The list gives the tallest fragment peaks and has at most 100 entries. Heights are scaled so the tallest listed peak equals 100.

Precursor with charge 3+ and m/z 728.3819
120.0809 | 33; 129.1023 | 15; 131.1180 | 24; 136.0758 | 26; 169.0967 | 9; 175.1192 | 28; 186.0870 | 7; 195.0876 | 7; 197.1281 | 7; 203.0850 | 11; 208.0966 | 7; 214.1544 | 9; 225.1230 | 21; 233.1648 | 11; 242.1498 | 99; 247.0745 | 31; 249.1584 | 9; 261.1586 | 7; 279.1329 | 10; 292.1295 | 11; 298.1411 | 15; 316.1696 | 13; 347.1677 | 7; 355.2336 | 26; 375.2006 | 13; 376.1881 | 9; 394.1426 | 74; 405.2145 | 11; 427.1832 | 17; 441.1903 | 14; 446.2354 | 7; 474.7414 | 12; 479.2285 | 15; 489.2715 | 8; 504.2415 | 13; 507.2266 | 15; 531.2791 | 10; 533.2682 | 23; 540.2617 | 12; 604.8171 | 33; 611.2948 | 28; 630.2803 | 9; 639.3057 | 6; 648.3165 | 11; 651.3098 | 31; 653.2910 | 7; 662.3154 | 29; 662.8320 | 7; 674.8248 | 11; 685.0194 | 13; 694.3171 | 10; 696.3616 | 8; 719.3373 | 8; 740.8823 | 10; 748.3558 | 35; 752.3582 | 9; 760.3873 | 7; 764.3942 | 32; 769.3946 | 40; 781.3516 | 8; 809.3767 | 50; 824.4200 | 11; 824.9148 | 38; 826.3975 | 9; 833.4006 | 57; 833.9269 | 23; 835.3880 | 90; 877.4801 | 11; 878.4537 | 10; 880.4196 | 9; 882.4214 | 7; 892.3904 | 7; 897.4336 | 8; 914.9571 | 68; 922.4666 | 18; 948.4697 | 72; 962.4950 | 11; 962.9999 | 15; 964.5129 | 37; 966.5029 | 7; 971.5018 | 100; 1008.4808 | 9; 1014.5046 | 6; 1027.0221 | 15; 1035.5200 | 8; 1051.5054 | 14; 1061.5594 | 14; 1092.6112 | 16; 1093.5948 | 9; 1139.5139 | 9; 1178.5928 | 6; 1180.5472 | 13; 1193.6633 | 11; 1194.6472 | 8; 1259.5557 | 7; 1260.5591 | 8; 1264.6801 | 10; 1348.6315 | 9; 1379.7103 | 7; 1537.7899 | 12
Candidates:
1) IQLYQGTDATKSIIFEAER [99%]
Chemical formula: C97H155N25O32
Precursor error: -1.4 ppm
Intensity explained: 42%
Cleavages seen: 16 of 18
From protein: Epidermal growth factor-like protein 6 (EGFL6, Q8IUX8)
Taxon: Homo sapiens
Precursor neutral mass: 2182.124 Da
Assigned peaks: 120.08 (imm. F); 136.08 (imm. Y); 175.12 (y1+); 214.15 (a2+); 225.12 (b2-NH3+); 242.15 (b2+); 355.23 (b3+); 375.20 (y3+); 405.21 (int. QLY); 504.24 (y4+); 533.27 (int. QLYQ); 651.31 (y5+); 740.88 (y13++); 760.39 (y14-H2O++); 764.39 (y6+); 769.39 (y14++); 824.42 (y15-H2O++); 824.91 (y15-NH3++); 877.48 (y7+); 914.96 (y16++); 962.50 (y17-H2O++); 963.00 (y17-NH3++); 964.51 (y8+); 971.50 (y17++); 1027.02 (y18-NH3++); 1035.52 (y18++); 1092.61 (y9+); 1193.66 (y10+); 1264.68 (y11+); 1379.71 (y12+); 1537.79 (y14+)

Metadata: The sample derives from Homo sapiens. Digestion protease: trypsin. The experiment used HCD for fragmentation.